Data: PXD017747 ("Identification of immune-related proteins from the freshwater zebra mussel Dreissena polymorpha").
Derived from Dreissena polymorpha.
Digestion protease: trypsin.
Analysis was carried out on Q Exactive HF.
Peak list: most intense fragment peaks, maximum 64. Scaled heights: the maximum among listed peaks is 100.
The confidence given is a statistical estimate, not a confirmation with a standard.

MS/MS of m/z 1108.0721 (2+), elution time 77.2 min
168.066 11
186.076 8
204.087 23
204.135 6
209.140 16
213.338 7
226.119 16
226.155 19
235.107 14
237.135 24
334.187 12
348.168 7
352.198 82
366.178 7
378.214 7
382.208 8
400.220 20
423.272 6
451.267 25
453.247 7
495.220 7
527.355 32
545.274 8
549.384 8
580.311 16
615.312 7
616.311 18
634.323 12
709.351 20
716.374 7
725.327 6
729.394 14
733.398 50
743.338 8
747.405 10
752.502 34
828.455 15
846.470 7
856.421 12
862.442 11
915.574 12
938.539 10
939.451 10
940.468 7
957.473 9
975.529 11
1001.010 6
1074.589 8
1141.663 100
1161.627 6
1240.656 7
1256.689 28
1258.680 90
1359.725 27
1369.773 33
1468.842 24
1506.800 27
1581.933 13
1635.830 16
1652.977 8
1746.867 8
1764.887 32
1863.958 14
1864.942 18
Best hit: TIHVEEFTPSVIEPSFGIGR
Confidence: secure, 99%
Modified residues: none
Formula: C101H155N25O31
Theoretical neutral mass: 2214.1321 Da
Mass error: -1.1 ppm
Precursor neutral mass: 2214.130 Da
Order not fixed by the main ion series: T1-I2, P14-R20
Peak labels:
168.066 11 ?
186.076 8 ?
204.087 23 ?
204.135 6 ?
209.140 16 int HV-CO
213.338 7 ?
226.119 16 ?
226.155 19 ?
235.107 14 int SF
237.135 24 int HV
334.187 12 b_3-H2O+
348.168 7 int HVE-H2O
352.198 82 b_3+
366.178 7 int HVE
378.214 7 ?
382.208 8 ?
400.220 20 ?
423.272 6 a_4+
451.267 25 b_4+
453.247 7 ?
495.220 7 int HVEE
527.355 32 ?
545.274 8 ?
549.384 8 ?
580.311 16 b_5+
615.312 7 ?
616.311 18 ?
634.323 12 ?
709.351 20 b_6+
716.374 7 y_7-NH3+
725.327 6 ?
729.394 14 ?
733.398 50 y_7+
743.338 8 ?
747.405 10 ?
752.502 34 ?
828.455 15 ?
846.470 7 ?
856.421 12 b_7+
862.442 11 y_8+
915.574 12 ?
938.539 10 ?
939.451 10 b_8-H2O+
940.468 7 ?
957.473 9 b_8+
975.529 11 y_9+
1001.010 6 y_18++
1074.589 8 y_10+
1141.663 100 ?
1161.627 6 y_11+
1240.656 7 y_12-H2O+
1256.689 28 ?
1258.680 90 y_12+
1359.725 27 y_13+
1369.773 33 ?
1468.842 24 ?
1506.800 27 y_14+
1581.933 13 ?
1635.830 16 y_15+
1652.977 8 ?
1746.867 8 y_16-H2O+
1764.887 32 y_16+
1863.958 14 y_17+
1864.942 18 ?